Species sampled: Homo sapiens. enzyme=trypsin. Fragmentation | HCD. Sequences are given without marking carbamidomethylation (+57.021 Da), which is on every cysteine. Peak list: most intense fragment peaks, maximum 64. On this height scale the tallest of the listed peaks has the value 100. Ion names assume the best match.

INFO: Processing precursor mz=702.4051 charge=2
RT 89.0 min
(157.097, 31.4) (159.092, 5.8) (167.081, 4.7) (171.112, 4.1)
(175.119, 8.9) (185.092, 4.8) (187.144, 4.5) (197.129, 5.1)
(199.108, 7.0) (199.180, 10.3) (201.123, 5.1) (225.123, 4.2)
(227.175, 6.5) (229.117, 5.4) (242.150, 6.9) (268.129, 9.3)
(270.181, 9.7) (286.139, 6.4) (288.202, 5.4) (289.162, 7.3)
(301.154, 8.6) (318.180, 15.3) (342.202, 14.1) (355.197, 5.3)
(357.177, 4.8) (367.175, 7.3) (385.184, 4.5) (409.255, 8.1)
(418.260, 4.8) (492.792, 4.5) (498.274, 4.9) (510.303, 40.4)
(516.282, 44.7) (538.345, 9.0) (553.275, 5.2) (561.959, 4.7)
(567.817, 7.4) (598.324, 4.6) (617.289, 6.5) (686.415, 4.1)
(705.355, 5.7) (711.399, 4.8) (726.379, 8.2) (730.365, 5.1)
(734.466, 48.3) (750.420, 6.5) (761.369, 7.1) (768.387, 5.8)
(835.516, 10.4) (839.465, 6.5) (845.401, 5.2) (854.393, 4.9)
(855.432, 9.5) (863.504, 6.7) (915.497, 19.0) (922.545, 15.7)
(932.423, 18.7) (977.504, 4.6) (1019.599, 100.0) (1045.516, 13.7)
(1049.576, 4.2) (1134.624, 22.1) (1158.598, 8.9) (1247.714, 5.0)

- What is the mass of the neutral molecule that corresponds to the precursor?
  The neutral mass is 1402.796 Da, from (m/z − 1.00728) × 2.

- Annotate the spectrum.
  175.119 = y1 +R; 288.202 = y2 +L; 538.345 = y4 +HI; 734.466 = y6 +PV; 835.516 = y7 +T; 418.260 = y7^2; 922.545 = y8 +S; 1019.599 = y9 +P; 510.303 = y9^2; 1134.624 = y10 +D; 567.817 = y10^2; 1247.714 = y11 +L; 157.097 = b1 +[Carbamyl]-L; 270.181 = b2 +L; 409.255 = y7-H2O^2; 167.081 = PS-H2O internal; 171.112 = TP-CO internal; 185.092 = PS internal; 197.129 = PV internal; 199.108 = TP internal; 199.180 = IL-CO internal; 201.123 = LD-CO internal; 227.175 = IL internal; 229.117 = LD internal; 268.129 = PST-H2O internal; 286.139 = PST internal

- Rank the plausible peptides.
  [Carbamyl]-LLDPSTPVHILR
Assignment confidence: near certain